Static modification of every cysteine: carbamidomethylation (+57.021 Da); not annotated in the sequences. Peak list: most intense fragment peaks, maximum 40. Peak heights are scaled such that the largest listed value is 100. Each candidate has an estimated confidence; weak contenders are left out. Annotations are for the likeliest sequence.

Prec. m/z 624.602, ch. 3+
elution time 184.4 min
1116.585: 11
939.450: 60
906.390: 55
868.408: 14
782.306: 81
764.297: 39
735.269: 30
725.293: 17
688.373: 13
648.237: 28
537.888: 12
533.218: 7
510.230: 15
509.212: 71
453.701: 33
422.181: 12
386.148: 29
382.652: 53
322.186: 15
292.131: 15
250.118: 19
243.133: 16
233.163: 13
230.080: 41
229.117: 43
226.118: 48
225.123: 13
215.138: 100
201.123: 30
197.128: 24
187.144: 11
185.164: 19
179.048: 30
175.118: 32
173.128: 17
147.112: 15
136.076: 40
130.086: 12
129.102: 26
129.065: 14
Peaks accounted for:
mz,ion
175.118,y1
422.181,y3
509.212,y4
725.293,y6
782.306,y7
243.133,b2
764.297,y7-H2O
382.652,y7-H2O 2+
225.123,b2-H2O
215.138,a2
386.148,int. PQC
533.218,int. PQCF
Peptide call: EIPQCFDSLGTDSSCR
Confidence: very likely
Bond coverage: 6 of 15
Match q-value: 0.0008
Precursor neutral mass: 1870.784 Da
Residues the ladder does not order: E1-I2, P3-L9, T11-D12, S14-C15

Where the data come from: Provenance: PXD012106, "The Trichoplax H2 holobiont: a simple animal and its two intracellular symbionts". Sample from Trichoplax sp. H2. The sample: material: whole animals. For digestion, trypsin was used. The peptide ions were fragmented by HCD; the mass spectrometer was Q Exactive.